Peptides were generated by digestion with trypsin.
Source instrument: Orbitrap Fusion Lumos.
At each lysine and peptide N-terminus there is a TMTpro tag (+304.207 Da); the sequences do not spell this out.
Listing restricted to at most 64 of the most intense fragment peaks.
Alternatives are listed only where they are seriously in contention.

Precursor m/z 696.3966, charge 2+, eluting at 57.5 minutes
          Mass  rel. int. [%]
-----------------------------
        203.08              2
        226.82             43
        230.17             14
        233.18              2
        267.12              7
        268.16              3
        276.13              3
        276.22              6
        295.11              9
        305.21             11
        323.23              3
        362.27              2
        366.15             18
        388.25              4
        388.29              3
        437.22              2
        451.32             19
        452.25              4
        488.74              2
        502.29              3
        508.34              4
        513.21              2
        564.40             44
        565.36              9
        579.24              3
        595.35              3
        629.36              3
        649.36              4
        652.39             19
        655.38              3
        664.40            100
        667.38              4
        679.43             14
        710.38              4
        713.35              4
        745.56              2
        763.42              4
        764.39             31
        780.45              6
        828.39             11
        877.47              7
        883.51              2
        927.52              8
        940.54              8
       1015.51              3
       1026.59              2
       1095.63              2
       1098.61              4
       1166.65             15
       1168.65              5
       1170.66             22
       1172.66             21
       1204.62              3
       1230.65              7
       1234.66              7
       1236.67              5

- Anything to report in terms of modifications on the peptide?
  Yep: oxidation on M1 and deamidation on N5.

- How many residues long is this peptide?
  Length: 7 residues.

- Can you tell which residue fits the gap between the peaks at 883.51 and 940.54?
  The distance between the peaks is 57.03, which fits the residue mass of glycine (G), 57.02.

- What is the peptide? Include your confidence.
  M(+15.99)GGFN(+0.98)LK
Certainty: very strong, 99%

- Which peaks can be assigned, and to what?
  * 664.40 = precursor-CH4SO++
* 564.40 = y_2
* 764.39 = b_5-CH4SO
* 451.32 = y_1
* 679.43 = y_3
* 305.21 = cleaved tag
* 828.39 = b_5
* 940.54 = y_6
* 877.47 = b_6-CH4SO
* 649.36 = b_4-CH4SO
* 713.35 = b_4
* 452.25 = b_1
* 502.29 = b_3-CH4SO
* 883.51 = y_5

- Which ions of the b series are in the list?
  b1, b4 and b5.